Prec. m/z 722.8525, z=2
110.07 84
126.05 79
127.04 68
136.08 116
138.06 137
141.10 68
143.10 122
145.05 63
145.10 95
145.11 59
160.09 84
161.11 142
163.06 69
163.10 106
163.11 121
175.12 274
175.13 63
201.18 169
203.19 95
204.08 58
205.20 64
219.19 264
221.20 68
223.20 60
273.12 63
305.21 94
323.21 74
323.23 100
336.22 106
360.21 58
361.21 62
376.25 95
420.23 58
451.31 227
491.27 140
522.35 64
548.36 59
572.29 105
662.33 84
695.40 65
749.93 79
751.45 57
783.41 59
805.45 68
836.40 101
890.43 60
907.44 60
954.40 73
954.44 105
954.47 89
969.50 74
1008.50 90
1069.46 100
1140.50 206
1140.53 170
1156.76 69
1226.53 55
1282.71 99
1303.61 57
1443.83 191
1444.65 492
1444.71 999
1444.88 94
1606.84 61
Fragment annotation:
ion	m/z
y_1+ +R	175.12
y_5+	662.33
y_7+ +YE	954.44
y_8+ +D	1069.46
b_1+ +(+304.21)-A	376.25
b_2+ +D	491.27
b_6+	969.50
y_2-NH3+	273.12
p+	1444.71
Y immonium	136.08
intact tag	305.21
Best hit: (+304.21)-ADYEVSWDR
Confidence: 90%
PTMs: an iTRAQ 8-plex tag on the N-terminus | Elemental formula: C57[13C]7H93N16[15N]O21 | Calculated monoisotopic mass: 1443.6937 Da | Precursor error: -2.3 ppm | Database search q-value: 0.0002 | Measured neutral mass: 1443.690 Da | Order not fixed by the main ion series: Y3-E4, V5-S6, W7-D8

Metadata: Taxon: Arachis hypogaea. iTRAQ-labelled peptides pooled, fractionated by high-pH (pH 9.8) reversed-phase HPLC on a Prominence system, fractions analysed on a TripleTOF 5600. Sample conditions: run type: fraction series; material: shell; extract: high-pH reversed-phase peptide fraction; itraq channels: mixed treatment conditions. Protein digestion was performed with trypsin. The mass spectrometer used for acquisition was TripleTOF 5600.